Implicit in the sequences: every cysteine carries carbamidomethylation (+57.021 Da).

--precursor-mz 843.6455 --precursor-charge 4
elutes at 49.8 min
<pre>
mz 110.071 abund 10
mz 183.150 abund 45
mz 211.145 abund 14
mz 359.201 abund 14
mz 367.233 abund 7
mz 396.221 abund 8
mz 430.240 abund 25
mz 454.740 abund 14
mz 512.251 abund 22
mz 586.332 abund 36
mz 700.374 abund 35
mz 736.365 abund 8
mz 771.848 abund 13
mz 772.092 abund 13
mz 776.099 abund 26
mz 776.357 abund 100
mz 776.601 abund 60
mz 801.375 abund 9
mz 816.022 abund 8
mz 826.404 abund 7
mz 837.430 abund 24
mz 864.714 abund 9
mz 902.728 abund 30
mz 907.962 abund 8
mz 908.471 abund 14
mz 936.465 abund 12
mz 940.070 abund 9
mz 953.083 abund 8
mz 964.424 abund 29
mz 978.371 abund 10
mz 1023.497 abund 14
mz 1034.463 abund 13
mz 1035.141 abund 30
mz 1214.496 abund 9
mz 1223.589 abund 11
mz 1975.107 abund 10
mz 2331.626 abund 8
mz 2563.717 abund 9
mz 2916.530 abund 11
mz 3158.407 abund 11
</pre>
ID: [Acetyl]-EYKEDPKRCHDGTIEFTSIDAHNGVAPSR
Est. probability: 0.90
Modified residues: acetylation on the N-terminus; Chemical formula: C143H219N43O50S; Calculated monoisotopic mass: 3370.5637 Da; Mass error: -3.2 ppm; Explained intensity: 31%; Species: Homo sapiens; Measured neutral mass: 3370.553 Da
Peaks accounted for: 359.201 is y3, 430.240 is y4, 586.332 is y6, 700.374 is y7, 837.430 is y8, 908.471 is y9, 454.740 is y9++, 1023.497 is y10, 512.251 is y10++, 736.365 is y14++, 907.962 is y17++, 936.465 is y18++, 110.071 is imm H

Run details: The analysed material came from Homo sapiens. Digestion enzyme: trypsin. Ions fragmented via HCD.